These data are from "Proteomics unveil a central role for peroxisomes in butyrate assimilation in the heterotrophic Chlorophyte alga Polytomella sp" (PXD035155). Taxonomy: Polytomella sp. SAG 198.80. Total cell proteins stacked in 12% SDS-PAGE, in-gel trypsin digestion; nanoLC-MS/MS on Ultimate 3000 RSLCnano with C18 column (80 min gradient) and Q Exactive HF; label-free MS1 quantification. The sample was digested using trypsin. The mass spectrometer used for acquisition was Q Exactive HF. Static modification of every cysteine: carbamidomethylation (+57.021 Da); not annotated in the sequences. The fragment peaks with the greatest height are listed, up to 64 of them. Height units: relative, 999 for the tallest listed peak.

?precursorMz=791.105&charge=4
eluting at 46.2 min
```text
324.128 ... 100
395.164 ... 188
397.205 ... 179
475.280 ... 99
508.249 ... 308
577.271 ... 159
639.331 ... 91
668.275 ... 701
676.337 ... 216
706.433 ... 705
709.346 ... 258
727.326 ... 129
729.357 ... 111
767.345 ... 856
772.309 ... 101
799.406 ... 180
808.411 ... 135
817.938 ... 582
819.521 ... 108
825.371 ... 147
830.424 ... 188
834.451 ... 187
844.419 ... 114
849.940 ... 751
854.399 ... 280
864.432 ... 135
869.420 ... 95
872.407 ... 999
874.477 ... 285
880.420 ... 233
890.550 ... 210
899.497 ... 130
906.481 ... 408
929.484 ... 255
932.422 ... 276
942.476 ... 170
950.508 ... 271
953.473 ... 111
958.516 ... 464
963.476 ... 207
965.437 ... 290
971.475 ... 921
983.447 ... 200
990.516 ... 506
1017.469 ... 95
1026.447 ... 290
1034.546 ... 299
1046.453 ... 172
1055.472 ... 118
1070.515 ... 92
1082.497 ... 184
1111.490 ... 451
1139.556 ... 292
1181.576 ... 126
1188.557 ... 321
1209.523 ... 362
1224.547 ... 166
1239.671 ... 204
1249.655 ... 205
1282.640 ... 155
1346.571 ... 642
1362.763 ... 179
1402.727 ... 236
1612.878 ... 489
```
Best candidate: DAHAICVLTEWDEFKHYDYEEIYSK (confidence 99%)
Mods: only the fixed ones | Formula: C144H201N33O46S | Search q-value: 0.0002 | From protein: UDP-glucose 6-dehydrogenase (PPAR00522_LOCUS13861, A0A7S0YIZ8) | Protein positions: 413-437 | Order taken from the database: D1-H3, T9-E10, W11-K15, D18-E20, E21-I22, Y23-K25
Identified fragments:
397.205  y3
639.331  y5
1046.453  y8
1209.523  y9
1346.571  y10
1026.447  y15 2+
324.128  b3
395.164  b4
508.249  b5
668.275  b6
767.345  b7
880.420  b8